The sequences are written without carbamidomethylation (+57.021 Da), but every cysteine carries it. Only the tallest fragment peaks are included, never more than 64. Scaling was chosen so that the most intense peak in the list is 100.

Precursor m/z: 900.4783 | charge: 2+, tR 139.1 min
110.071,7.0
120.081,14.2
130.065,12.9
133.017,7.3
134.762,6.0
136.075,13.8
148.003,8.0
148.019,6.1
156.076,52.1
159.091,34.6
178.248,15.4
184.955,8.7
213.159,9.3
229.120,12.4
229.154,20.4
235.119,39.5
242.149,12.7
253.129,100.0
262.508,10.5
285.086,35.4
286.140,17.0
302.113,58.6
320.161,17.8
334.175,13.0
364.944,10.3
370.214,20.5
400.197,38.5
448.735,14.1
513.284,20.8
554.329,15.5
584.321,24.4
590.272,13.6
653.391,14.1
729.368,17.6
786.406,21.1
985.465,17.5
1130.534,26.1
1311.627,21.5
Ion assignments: 110.071: H immonium; 120.081: F immonium; 136.075: Y immonium; 156.076: y1; 159.091: W immonium; 213.159: int VL; 229.120: int DI; 235.119: y2-H2O; 242.149: int LQ; 253.129: y2; 286.140: int DIG; 302.113: b2; 320.161: int GYV; 334.175: int IGY; 400.197: y3; 513.284: y4; 584.321: y5
Match: WDIGYVLQQIALFPH
Assignment confidence: fairly high, 90%
Mods: none | Theoretical neutral mass: 1798.9406 Da | Precursor mass error: +0.8 ppm | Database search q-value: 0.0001 | Neutral mass: 1798.942 Da | Cleavage: one end was not made by the enzyme | Order not fixed by the main ion series: W1-D2, I3-I10

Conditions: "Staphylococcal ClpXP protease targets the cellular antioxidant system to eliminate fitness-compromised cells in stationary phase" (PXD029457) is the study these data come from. The biological source of the sample is Staphylococcus aureus. Digestion: trypsin. Mass spectrometer: Orbitrap Fusion Lumos.